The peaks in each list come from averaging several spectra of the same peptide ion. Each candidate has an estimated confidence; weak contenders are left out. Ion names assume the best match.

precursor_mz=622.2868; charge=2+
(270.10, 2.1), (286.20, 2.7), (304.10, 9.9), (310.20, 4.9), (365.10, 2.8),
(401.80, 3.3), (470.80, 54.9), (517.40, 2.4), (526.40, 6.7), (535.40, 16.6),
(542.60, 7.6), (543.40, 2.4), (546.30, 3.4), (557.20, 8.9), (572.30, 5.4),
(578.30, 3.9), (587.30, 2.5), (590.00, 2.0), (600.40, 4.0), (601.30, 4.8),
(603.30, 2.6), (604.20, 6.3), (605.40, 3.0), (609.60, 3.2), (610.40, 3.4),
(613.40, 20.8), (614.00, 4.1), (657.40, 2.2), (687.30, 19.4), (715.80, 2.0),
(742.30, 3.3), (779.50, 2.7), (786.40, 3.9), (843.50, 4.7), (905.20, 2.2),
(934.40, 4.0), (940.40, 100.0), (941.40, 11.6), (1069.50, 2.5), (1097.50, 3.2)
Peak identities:
- 286.20: b3-H2O
- 304.10: b3
- 310.20: y2
- 470.80: y8++
- 535.40: y9++
- 557.20: b6
- 572.30: y4
- 613.40: precursor-H2O++
- 687.30: y5
- 786.40: y6
- 843.50: y7
- 934.40: b9
- 940.40: y8
- 941.40: y8 isotope
- 1097.50: b10
Putative peptide: ACEPGVDYVYK
Certainty: 99%
PTMs: none
Molecular formula: C56H82N12O18S
Calculated mass: 1242.5591 Da
Intensity explained: 76%
Source protein: Complement C3 (C3, P01026)
Order not fixed by the main ion series: A1-C2, Y8-V9

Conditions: Organism: Rattus norvegicus. Peptides were fragmented with CID. Fragment m/z values are accurate only to about 0.5.